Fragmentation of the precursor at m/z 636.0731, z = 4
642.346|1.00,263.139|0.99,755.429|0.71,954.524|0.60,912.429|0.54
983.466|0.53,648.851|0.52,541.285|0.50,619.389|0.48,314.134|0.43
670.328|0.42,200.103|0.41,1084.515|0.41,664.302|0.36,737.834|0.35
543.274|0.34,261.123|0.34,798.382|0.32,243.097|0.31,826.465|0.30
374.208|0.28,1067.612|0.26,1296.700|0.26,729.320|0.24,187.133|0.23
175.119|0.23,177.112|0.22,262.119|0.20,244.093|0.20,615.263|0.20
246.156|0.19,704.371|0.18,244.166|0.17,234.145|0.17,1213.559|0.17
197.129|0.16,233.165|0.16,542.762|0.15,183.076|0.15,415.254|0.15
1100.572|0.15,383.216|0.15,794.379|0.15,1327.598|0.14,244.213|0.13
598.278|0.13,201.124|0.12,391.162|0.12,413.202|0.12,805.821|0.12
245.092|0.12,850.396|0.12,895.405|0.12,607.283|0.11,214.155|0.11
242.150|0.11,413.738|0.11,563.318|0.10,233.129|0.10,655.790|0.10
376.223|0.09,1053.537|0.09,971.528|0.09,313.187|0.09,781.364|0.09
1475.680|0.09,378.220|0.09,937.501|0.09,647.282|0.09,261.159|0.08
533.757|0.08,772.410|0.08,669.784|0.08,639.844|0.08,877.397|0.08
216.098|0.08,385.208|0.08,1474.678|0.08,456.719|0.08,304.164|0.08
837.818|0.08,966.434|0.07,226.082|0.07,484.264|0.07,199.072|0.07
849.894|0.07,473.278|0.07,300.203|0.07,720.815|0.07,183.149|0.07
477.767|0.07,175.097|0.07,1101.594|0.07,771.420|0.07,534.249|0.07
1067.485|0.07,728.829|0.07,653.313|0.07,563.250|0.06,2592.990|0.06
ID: KEGLDVIAQLFNETANQEGTHAR, probability 0.99
Modifications: none | Molecular formula: C108H173N33O38 | Calculated mass: 2540.2619 Da | Precursor mass error: +0.5 ppm | Bond coverage: 18 of 22 | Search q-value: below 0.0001
Fragment assignments: 175.119 -> y1; 246.156 -> y2; 383.216 -> y3; 484.264 -> y4; 541.285 -> y5; 670.328 -> y6; 798.382 -> y7; 912.429 -> y8; 456.719 -> y8(2+); 983.466 -> y9; 1084.515 -> y10; 542.762 -> y10(2+); 1213.559 -> y11; 607.283 -> y11(2+); 1327.598 -> y12; 664.302 -> y12(2+); 1474.678 -> y13; 737.834 -> y13(2+); 794.379 -> y14(2+); 543.274 -> b5; 642.346 -> b6; 755.429 -> b7; 378.220 -> b7(2+); 826.465 -> b8; 413.738 -> b8(2+); 954.524 -> b9; 477.767 -> b9(2+); 1067.612 -> b10; 781.364 -> y7-NH3; 895.405 -> y8-NH3; 966.434 -> y9-NH3; 1067.485 -> y10-NH3; 533.757 -> y10-H2O(2+); 534.249 -> y10-NH3(2+); 598.278 -> y11-H2O(2+); 655.790 -> y12-NH3(2+); 728.829 -> y13-H2O(2+); 729.320 -> y13-NH3(2+); 849.894 -> y15-NH3(2+); 263.139 -> b5-H2O(2+); 937.501 -> b9-NH3; 200.103 -> int. AQ; 214.155 -> int. QL-CO; 216.098 -> int. NE-CO; 226.082 -> int. NE-H2O; 233.165 -> int. LF-CO; 242.150 -> int. QL; 244.093 -> int. NE; 261.159 -> int. LF; 262.119 -> int. FN; 313.187 -> int. IAQ; 385.208 -> int. GLDV; 391.162 -> int. FNE; 850.396 -> y15-NH3(2+) iso1; 1475.680 -> y13 iso1

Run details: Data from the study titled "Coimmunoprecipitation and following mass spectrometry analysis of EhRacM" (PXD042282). The sample under study is from Entamoeba histolytica HM-1:IMSS. Sample conditions: strain: HM-1:IMSS; material: trophozoites; genotype: HA-EhRacM overexpression; treatment: DSP crosslinking; medium: BIS medium; extract: anti-HA co-immunoprecipitation eluate. Enzymatic digestion was performed using trypsin. For these measurements the instrument was Orbitrap Fusion Lumos.